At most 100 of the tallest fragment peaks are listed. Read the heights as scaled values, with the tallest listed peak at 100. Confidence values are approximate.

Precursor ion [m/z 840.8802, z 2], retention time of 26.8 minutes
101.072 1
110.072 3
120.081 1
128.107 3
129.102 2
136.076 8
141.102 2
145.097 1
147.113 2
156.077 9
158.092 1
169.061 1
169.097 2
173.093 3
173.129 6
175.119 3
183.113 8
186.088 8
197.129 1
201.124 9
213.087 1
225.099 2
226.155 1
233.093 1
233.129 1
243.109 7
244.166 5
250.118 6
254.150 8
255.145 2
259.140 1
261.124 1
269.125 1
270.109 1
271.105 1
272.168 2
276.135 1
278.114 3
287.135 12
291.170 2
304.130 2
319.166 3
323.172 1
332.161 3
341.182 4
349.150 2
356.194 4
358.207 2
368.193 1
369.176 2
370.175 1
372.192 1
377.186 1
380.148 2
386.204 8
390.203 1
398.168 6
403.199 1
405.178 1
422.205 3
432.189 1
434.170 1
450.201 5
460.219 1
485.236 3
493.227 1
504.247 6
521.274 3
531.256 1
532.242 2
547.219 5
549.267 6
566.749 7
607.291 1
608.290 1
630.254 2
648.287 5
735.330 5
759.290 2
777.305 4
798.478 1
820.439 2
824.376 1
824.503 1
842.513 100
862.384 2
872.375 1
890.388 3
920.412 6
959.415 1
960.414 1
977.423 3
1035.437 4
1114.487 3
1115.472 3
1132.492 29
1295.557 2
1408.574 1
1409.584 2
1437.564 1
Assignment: VTANYPDGQSYELSH
Estimated confidence: high
Not ruled out: n/a
Mods: none; Monoisotopic mass: 1679.7427 Da; Cleavages seen: 10 of 14; Protein match: Legume lectin domain-containing protein (PIB30_001929, A0ABU6Y2Z4); Protein positions: 213-227; Precursor neutral mass: 1679.746 Da; Termini: one end was not made by the enzyme; Residues whose order the peaks leave open: V1-T2, A3-N4, G8-Q9, S10-Y11
Labelled peaks:
1132.492  y10
287.135  internal TAN
201.124  b2
156.077  y1
386.204  b4
183.113  b2-H2O
254.150  b3-H2O
136.076  Imm-Y
243.109  y2
566.749  y10++
398.168  internal PDGQ
920.412  y8
173.129  a2
549.267  b5
735.330  y6
244.166  a3
450.201  internal TANY
1035.437  y9
356.194  y3
521.274  a5
110.072  Imm-H
1114.487  y10-H2O
485.236  y4
1115.472  y10-NH3
1295.557  y11
349.150  internal ANY
532.242  b5-NH3
369.176  b4-NH3
358.207  a4
225.099  y2-H2O
380.148  internal SYE
270.109  internal PDG
531.256  b5-H2O
493.227  internal SYEL
101.072  Imm-Q
368.193  b4-H2O
269.125  internal TAN-H2O

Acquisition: Cleavage enzyme: trypsin. Spectra from Q Exactive.